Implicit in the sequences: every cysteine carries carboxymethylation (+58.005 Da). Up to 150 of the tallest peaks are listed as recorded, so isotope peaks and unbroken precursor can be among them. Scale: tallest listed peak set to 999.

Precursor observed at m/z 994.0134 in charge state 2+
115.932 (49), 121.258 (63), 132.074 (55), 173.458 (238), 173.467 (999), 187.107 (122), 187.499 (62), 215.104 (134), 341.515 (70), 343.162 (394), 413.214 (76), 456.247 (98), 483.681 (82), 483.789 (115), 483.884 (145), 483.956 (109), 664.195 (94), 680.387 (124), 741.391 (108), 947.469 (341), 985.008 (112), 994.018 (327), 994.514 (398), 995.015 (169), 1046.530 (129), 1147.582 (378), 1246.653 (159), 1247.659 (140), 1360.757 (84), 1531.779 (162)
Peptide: DVQIGDIVTVGECRPLSK, 0.90
Modifications: only the fixed ones; Elemental formula: C84H143N23O30S; Order not fixed by the main ion series: D1-V2, G5-I7, G11-K18
Annotation: 994.514 [parent^2+i] | 343.162 [b3] | 1147.582 [y10] | 947.469 [y8] | 994.018 [parent^2] | 995.015 [parent^2+2i] | 1531.779 [y14] | 1246.653 [y11] | 1247.659 [y11+i] | 215.104 [b2] | 1046.530 [y9] | 187.107 [a2] | 985.008 [parent-H2O^2] | 456.247 [b4]

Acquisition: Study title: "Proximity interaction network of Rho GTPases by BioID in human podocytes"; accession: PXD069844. Taxon: Homo sapiens. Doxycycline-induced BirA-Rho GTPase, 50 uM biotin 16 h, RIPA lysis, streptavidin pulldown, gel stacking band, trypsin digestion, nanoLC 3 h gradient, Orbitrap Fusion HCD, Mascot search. Conditions of this sample: material: immortalized podocytes, streptavidin pulldown; treatment: BioID bait Cdc42; genotype: wild type. Digest: trypsin. Note that the instrument was Orbitrap Fusion.